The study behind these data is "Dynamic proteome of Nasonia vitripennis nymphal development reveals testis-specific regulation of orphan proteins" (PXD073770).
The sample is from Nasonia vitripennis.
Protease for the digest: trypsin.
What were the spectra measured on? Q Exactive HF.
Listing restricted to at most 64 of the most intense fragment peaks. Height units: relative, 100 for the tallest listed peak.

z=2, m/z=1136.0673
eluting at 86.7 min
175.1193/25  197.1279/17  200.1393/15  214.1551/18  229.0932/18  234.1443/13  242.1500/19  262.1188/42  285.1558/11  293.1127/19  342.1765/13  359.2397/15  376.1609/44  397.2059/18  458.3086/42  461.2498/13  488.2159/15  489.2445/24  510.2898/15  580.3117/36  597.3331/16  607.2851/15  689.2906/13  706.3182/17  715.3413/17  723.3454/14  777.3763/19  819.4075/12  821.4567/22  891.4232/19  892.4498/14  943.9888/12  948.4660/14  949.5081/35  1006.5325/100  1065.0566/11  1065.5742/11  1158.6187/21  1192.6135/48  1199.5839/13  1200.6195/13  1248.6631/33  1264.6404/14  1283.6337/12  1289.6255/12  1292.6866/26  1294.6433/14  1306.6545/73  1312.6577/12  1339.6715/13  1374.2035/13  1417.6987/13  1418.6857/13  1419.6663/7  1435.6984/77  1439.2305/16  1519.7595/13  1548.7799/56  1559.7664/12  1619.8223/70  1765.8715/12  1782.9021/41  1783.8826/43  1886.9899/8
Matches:
1) FNNLYALENWGGATFDVALR (99%)
Mods: none; Chemical formula: C105H151N27O30; Monoisotopic mass: 2270.1120 Da; Share of listed intensity explained: 53%; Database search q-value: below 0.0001; Source protein: Pyruvate carboxylase (100115516, A0A7M7TEM9); Precursor neutral mass: 2270.120 Da; Residues whose order the peaks leave open: F1-N2, G12-A13, T14-D16, A18-L19
Labelled peaks:
m/z 1006.5325: y_10
m/z 1435.6984: y_13
m/z 1306.6545: y_12
m/z 1619.8223: y_15
m/z 1548.7799: y_14
m/z 1192.6135: y_11
m/z 376.1609: b_3
m/z 262.1188: b_2
m/z 458.3086: y_4
m/z 949.5081: y_9
m/z 175.1193: y_1
m/z 489.2445: b_4
m/z 821.4567: y_7
m/z 229.0932: internal-NN
m/z 706.3182: b_6-17
m/z 359.2397: y_3
m/z 723.3454: b_6
m/z 1417.6987: y_13-18
m/z 342.1765: internal-NNL
m/z 461.2498: a_4
m/z 1289.6255: y_12-17
m/z 1765.8715: y_16-17
m/z 819.4075: b_7-17